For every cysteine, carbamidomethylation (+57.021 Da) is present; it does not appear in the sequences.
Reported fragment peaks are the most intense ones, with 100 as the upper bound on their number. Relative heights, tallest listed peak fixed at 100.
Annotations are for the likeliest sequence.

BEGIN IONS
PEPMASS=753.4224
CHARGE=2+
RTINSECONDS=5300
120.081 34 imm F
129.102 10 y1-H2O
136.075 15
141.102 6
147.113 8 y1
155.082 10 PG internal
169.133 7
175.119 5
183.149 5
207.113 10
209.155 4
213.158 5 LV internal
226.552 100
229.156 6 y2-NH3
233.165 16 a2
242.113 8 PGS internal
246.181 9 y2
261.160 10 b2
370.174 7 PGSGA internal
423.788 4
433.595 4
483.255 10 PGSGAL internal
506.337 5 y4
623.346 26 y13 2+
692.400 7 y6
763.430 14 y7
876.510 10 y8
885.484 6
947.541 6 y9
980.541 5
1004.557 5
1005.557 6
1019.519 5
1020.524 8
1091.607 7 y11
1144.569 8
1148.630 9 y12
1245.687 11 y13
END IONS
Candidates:
#1 FLPGSGALAGEFLVK | very strong
Calculated mass: 1504.8290 Da; Backbone bonds with an ion: 10 of 14; Protein match: L-glutamate gamma-semialdehyde dehydrogenase (pruA, A0ABX5QSU3); Residues: 241-255; Observed mass: 1504.830 Da; Order taken from the database: F1-L2, S5-G6, G10-E11, F12-L13

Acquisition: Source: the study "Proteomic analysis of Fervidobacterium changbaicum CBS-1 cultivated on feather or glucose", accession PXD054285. This one is from Fervidobacterium changbaicum. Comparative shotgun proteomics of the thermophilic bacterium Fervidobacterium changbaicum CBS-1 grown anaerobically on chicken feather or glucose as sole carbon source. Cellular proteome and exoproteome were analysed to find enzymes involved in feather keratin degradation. Experimental condition: strain: CBS-1; genome: CP026721. Digest: trypsin. Instrument of acquisition: Orbitrap Exploris 480.